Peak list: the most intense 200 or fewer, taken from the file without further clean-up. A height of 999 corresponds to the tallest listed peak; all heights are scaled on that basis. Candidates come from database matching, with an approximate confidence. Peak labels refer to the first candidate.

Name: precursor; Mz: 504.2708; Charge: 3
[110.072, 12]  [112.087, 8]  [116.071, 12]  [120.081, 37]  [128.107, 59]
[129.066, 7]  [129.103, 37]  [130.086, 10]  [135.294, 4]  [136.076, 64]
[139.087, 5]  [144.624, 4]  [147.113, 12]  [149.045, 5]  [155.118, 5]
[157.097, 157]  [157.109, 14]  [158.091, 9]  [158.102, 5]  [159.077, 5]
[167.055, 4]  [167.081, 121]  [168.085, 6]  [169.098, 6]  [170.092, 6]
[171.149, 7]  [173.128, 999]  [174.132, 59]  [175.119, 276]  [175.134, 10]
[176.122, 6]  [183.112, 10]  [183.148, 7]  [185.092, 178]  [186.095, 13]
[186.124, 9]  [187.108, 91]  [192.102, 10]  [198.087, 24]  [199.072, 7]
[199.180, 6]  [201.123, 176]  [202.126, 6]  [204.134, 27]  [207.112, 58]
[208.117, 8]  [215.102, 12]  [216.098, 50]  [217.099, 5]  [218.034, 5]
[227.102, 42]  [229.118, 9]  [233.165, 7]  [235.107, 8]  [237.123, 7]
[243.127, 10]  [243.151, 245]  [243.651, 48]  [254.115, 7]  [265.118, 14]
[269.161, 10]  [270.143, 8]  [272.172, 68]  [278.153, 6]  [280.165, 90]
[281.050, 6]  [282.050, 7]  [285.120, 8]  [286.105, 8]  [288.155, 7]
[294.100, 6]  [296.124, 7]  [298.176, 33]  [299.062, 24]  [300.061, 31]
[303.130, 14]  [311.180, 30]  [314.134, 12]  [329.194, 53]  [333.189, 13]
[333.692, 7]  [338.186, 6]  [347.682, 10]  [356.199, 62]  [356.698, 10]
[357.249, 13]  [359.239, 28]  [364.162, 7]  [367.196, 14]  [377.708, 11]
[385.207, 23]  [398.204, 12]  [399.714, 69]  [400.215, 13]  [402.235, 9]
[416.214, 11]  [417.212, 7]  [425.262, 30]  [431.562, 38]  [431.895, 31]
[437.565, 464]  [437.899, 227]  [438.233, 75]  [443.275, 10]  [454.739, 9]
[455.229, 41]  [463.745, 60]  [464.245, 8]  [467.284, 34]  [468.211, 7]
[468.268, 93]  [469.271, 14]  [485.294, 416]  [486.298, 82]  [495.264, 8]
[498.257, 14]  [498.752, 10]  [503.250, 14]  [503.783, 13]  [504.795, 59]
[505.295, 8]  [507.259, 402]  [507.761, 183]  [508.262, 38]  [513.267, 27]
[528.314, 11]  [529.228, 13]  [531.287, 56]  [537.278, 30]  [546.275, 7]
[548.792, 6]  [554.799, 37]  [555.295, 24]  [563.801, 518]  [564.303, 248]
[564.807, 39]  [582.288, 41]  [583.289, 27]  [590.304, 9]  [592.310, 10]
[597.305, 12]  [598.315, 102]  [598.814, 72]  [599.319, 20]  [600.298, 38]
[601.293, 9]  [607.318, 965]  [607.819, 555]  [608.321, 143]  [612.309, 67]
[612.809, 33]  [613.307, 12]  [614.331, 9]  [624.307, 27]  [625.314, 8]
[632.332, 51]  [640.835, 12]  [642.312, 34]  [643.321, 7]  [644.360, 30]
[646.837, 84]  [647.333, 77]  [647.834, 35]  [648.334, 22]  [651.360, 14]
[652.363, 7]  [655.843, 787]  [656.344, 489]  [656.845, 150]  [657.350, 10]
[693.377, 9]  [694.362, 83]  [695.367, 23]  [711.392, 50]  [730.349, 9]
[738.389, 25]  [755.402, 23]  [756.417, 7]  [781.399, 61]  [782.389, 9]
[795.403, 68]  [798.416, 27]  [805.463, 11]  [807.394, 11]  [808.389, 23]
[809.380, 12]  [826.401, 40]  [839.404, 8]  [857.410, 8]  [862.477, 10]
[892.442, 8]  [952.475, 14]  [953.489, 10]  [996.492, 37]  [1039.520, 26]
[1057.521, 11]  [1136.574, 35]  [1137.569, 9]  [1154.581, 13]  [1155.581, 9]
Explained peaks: 175.119 is y1 +R, 485.294 is y4 +PGR, 243.151 is y4++, 614.331 is y5 +E, 711.392 is y6 +P, 356.199 is y6++, 798.416 is y7 +S, 399.714 is y7++, 463.745 is y8++ +Q, 507.259 is y9++ +S, 563.801 is y10++ +L, 607.318 is y11++ +S, 655.843 is y12++ +P, 437.565 is y12+++, 201.123 is b2 +SI, 298.176 is b3 +P, 385.207 is b4 +S, 157.109 is y1-H2O, 158.091 is y1-NH3, 467.284 is y4-H2O, 468.268 is y4-NH3, 597.305 is y5-NH3, 693.377 is y6-H2O, 694.362 is y6-NH3, 347.682 is y6-NH3++, 781.399 is y7-NH3, 454.739 is y8-H2O++, 455.229 is y8-NH3++, 996.492 is y9-NH3, 498.257 is y9-H2O++, 554.799 is y10-H2O++, 598.315 is y11-H2O++, 646.837 is y12-H2O++, 183.112 is b2-H2O, 280.165 is b3-H2O, 367.196 is b4-H2O, 173.128 is a2, 157.097 is internal PS-CO, 167.081 is internal PS-H2O, 185.092 is internal PS, 198.087 is internal SQ-H2O, 216.098 is internal SQ, 227.102 is internal PE, 270.143 is internal SLS-H2O, 285.120 is internal SQS-H2O, 288.155 is internal SLS, 296.124 is internal SPE-H2O, 303.130 is internal SQS, 314.134 is internal SPE, 416.214 is internal SLSQ, 513.267 is internal PSLSQ, 537.278 is internal PEPGR, 600.298 is internal PSLSQS, 112.087 is imm. R-NH3, 158.102 is internal PS-CO iso1, 168.085 is internal PS-H2O iso1, 174.132 is a2 iso1, 175.134 is a2 iso2, 176.122 is y1 iso1, 186.095 is internal PS iso1, 202.126 is b2 iso1, 217.099 is internal SQ iso1, 243.651 is y4++ iso1, 356.698 is y6++ iso1, 400.215 is y7++ iso1, 437.899 is y12+++ iso1, 438.233 is y12+++ iso2, 464.245 is y8++ iso1, 469.271 is y4-NH3 iso1, 486.298 is y4 iso1, 507.761 is y9++ iso1, 508.262 is y9++ iso2, 555.295 is y10-H2O++ iso1, 564.303 is y10++ iso1, 564.807 is y10++ iso2, 598.814 is y11-H2O++ iso1, 599.319 is y11-H2O++ iso2, 607.819 is y11++ iso1, 608.321 is y11++ iso2, 647.333 is y12-H2O++ iso1, 647.834 is y12-H2O++ iso2, 648.334 is y12-H2O++ iso3, 656.344 is y12++ iso1, 656.845 is y12++ iso2, 657.350 is y12++ iso3, 695.367 is y6-NH3 iso1
Match: SIPSLSQSPEPGRR
Conf.: 99%
Mods: none | Elemental formula: C63H107N21O22 | Monoisotopic mass: 1509.7900 Da | Taxon: Homo sapiens | Observed mass: 1509.791 Da | Order taken from the database: S1-I2, P11-R13

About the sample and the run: Sample: Homo sapiens. Fragment ions were generated by HCD.